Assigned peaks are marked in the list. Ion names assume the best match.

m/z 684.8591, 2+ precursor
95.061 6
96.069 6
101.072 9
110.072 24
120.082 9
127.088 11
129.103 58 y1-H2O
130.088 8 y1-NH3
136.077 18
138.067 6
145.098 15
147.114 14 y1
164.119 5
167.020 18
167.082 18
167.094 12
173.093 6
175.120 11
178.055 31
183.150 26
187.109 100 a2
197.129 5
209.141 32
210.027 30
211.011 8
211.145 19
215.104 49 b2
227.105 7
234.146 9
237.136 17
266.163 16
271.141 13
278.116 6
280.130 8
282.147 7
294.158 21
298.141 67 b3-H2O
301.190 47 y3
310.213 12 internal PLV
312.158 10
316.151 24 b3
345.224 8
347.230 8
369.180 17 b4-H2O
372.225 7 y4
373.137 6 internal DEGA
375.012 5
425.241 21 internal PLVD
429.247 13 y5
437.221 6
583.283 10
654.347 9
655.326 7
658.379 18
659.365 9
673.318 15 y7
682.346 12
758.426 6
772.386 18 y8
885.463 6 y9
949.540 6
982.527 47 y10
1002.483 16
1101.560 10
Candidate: DVTAPLVDEGAPGK
Certainty: 0.99
Chemical formula: C59H97N15O22
Calculated monoisotopic mass: 1367.6933 Da
Error: +7.6 ppm
Intensity explained: 48%
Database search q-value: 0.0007
Protein match: Microtubule-associated protein tau (MAPT, P10636)
Residues: 74-87
Protein's organism: Homo sapiens
Specificity: one end was not made by the enzyme

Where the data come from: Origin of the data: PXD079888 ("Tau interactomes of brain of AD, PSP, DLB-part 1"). Sample origin: Homo sapiens. T18 anti-misfolded tau immunoprecipitation from PBS- or sarkosyl-soluble brain fractions, on-bead trypsin digestion; nanoLC C18 120 min gradient, Q Exactive DDA Top15 HCD, label-free quantification. Sample conditions: material: postmortem brain; clinical group: progressive supranuclear palsy; treatment: pull-down with T18 anti-misfolded tau antibody. The proteins were cleaved with trypsin. Mass spectrometer: Q Exactive. Fragmentation method: HCD.